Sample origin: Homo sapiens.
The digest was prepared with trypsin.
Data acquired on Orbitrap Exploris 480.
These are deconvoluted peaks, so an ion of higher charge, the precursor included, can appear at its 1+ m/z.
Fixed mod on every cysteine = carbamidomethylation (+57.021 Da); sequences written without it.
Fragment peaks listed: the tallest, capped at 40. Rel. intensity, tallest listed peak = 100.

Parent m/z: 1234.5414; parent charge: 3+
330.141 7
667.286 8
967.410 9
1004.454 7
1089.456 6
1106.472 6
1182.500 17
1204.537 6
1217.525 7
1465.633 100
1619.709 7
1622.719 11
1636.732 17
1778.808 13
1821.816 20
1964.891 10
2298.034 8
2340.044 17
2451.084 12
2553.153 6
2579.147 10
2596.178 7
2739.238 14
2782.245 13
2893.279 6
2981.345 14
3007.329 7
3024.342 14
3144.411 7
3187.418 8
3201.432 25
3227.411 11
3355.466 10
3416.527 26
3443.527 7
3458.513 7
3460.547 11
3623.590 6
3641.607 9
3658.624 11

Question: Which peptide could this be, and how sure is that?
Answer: NQSQGYNQWQQGQFWGQK[Carbamyl]PWSQHYHQGYY
Match confidence: highly likely, 90%

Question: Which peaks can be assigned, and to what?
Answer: 667.286: y5, 967.410: y7 +HY, 1182.500: y9 +SQ, 1465.633: y11 +PW, 1636.732: y12 +K[Carbamyl], 1821.816: y14 +GQ, 1004.454: y15++ +W, 2340.044: y18 +GQF, 2596.178: y20 +QQ, 2782.245: y21 +W, 3024.342: y23 +NQ, 3187.418: y24 +Y, 1622.719: y25++ +G, 330.141: b3 +NQS, 1106.472: b9, 1619.709: y12-NH3, 2451.084: y19-NH3, 2579.147: y20-NH3, 2893.279: y22-NH3, 3007.329: y23-NH3, 3227.411: y25-NH3, 3355.466: y26-NH3